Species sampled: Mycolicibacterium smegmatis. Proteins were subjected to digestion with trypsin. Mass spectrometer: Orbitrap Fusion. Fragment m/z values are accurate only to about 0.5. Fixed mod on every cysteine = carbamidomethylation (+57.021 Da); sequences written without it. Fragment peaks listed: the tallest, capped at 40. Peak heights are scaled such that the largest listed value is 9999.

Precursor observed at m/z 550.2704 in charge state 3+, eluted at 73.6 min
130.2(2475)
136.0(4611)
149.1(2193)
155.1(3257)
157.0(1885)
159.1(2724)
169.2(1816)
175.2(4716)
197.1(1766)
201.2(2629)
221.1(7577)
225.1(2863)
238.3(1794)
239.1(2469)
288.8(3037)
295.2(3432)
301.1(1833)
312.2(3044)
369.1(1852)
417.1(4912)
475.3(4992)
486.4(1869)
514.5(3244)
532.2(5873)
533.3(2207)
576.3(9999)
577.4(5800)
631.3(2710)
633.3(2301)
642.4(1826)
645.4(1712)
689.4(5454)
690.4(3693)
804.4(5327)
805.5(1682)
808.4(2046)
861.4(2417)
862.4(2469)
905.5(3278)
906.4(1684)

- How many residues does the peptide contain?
  Residues: 14.

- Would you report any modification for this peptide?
  No.

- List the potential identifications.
  VPGFDDLTDITYHR - 99%

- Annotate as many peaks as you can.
  136.0 → imm. Y
169.2 → a(2)
175.2 → y(1)
197.1 → b(2)
201.2 → b(4)^2
238.3 → y(3)^2
288.8 → y(4)^2
295.2 → y(2)-NH3
312.2 → y(2)
417.1 → y(10)^3
475.3 → y(3)
576.3 → y(4)
631.3 → b(6)
689.4 → y(5)
804.4 → y(6)
805.5 → y(6) iso1
905.5 → y(7)
906.4 → y(7) iso1

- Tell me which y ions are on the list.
  y1, y2, y3, y4, y5, y6, y7 and y10.

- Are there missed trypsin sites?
  None present.

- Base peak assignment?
  m/z 576.3 corresponds to y(4), i.e. the last 4 residues (TYHR), charge 1+.

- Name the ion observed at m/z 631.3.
  The peak at m/z 631.3 is the ion b(6), which here means the first 6 residues (VPGFDD), charge 1+.